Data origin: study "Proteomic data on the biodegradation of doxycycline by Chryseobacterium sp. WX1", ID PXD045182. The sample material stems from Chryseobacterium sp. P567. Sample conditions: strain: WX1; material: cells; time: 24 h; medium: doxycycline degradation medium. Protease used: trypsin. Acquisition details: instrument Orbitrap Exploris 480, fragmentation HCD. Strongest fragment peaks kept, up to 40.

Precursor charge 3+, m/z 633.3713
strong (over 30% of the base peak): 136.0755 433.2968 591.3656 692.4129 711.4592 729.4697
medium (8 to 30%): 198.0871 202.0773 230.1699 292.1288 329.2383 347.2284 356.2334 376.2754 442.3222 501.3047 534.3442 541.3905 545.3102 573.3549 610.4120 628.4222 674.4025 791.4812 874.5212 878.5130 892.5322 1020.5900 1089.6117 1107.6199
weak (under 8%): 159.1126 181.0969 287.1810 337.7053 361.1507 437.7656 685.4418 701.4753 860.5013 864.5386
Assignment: (+229.16)-VIVSTYQSVTGTGK(+229.16) (99%)
Elemental formula: C79[13C]8H146N18[15N]2O26
Calculated mass: 1897.0926 Da
Error: -0.3 ppm
Matched intensity: 88%
Bonds covered: 13 of 13
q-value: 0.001
Peak identities: imm. Y at 136.0755, y5 at 692.4129, b5 at 729.4697, y4 at 591.3656, b5-H2O at 711.4592, y2 at 433.2968, b6 at 892.5322, b3 at 541.3905, b4 at 628.4222, tag ion at 230.1699, y3 at 534.3442, b2 at 442.3222, b8-H2O at 1089.6117, y5-H2O at 674.4025, b6-H2O at 874.5212, y1 at 376.2754, b7 at 1020.5900, y7 at 878.5130, b4-H2O at 610.4120, b1 at 329.2383, y4-H2O at 573.3549, int. YQ at 292.1288, b8 at 1107.6199, y6 at 791.4812, y4-H2O++ at 287.1810, y7-H2O at 860.5013, y5-H2O++ at 337.7053, a6 at 864.5386, a5 at 701.4753